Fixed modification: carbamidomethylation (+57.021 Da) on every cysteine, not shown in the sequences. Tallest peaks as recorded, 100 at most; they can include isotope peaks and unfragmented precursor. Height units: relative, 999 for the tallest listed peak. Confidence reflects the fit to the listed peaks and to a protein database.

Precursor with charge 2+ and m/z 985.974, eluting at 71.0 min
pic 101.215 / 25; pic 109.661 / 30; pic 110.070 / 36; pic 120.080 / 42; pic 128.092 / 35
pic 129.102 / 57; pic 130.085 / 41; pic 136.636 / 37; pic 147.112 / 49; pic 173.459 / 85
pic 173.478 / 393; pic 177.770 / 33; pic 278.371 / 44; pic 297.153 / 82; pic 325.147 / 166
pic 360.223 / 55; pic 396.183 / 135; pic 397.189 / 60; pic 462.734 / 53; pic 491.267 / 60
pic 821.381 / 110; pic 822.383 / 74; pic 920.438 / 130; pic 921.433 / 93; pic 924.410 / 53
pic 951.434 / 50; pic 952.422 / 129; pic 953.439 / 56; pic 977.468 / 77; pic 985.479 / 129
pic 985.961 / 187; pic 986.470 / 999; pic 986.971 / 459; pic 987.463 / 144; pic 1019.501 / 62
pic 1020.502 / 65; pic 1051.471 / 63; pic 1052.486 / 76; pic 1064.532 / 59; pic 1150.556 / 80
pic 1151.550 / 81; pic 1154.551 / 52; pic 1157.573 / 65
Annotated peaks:
- 147.11: y_1 +K
- 360.22: y_3 +NV
- 491.27: y_4 +M
- 821.38: y_7 +TND
- 920.44: y_8 +V
- 1019.50: y_9 +V
- 325.15: b_4
- 396.18: b_5 +A
- 952.42: b_10
- 1051.47: b_11 +V
- 1150.56: b_12 +V
- 129.10: y_1-H2O
- 130.09: y_1-NH3
- 297.15: a_4
- 977.47: parent-NH3++
- 985.96: parent++
- 110.07: imm(H)
- 120.08: imm(F)
- 397.19: b_5 iso1
- 822.38: y_7 iso1
- 1020.50: y_9 iso1
- 1151.55: b_12 iso1
Peptide: [Gln->pyro-Glu]-QGGVASGFQHVVTNDMNVK
P(correct): 90%
Molecular formula: C84H131N25O28S
Intensity explained: 38%
Backbone bonds with an ion: 8 of 18
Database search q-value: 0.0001
Measured neutral mass: 1969.933 Da
Order taken from the database: Q1-V4, S6-H10, T13-D15, N17-V18

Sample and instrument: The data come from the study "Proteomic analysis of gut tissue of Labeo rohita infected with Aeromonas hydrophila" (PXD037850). Sampled organism(s): Labeo rohita. Sample details: material: intestine tissue; treatment: vehicle (PBS injection); time: 48 hours post infection. Digestion: trypsin. Which instrument and fragmentation? Orbitrap Fusion and HCD.